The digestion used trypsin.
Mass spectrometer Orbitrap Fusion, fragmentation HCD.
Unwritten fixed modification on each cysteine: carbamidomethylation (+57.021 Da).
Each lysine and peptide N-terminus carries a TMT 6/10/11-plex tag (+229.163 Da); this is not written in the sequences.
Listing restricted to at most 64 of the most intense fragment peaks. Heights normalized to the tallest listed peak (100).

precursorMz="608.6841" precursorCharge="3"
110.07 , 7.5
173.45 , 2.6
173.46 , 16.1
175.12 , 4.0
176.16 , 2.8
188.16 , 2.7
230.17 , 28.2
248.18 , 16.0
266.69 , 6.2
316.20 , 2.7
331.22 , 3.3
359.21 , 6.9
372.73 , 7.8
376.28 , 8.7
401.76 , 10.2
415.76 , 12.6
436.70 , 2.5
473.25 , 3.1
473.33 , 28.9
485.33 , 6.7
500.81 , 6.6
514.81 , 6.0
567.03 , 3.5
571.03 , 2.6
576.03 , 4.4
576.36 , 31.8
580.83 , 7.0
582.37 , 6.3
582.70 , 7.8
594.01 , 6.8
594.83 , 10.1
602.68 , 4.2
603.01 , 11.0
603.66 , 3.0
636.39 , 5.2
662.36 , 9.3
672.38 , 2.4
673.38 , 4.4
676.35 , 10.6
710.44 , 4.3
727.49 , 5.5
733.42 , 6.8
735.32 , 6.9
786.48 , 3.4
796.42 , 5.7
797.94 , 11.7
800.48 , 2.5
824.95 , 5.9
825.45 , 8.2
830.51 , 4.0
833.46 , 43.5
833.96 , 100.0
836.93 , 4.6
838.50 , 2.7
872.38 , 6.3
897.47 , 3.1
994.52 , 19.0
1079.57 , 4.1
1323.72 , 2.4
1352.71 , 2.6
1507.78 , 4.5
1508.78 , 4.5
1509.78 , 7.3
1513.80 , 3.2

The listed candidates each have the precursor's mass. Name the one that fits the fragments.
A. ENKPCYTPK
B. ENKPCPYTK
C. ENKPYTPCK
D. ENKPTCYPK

Select D (ENKPTCYPK). Matched b and y ions per candidate: 10 for A, 8 for B, 8 for C and 14 for D.

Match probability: 0.99
Assigned peaks: 230.17 [intact tag]; 331.22 [a1+]; 359.21 [b1+]; 376.28 [y1+]; 415.76 [b3++]; 473.25 [b2+]; 473.33 [y2+]; 514.81 [b5++]; 594.83 [b6++]; 602.68 [prec-H2O+++]; 603.01 [prec-NH3+++]; 636.39 [y3+]; 676.35 [b7++]; 733.42 [y8++]; 796.42 [y4+]; 830.51 [b3+]; 897.47 [y5+]; 994.52 [y6+]
Likely co-fragmented peptide: VVGPQQLHSETNER (3+, m/z 608.33): 175.12 [y1+]; 485.33 [b3+]; 710.44 [b5+]; 735.32 [y6+]; 838.50 [b6+]; 872.38 [y7+]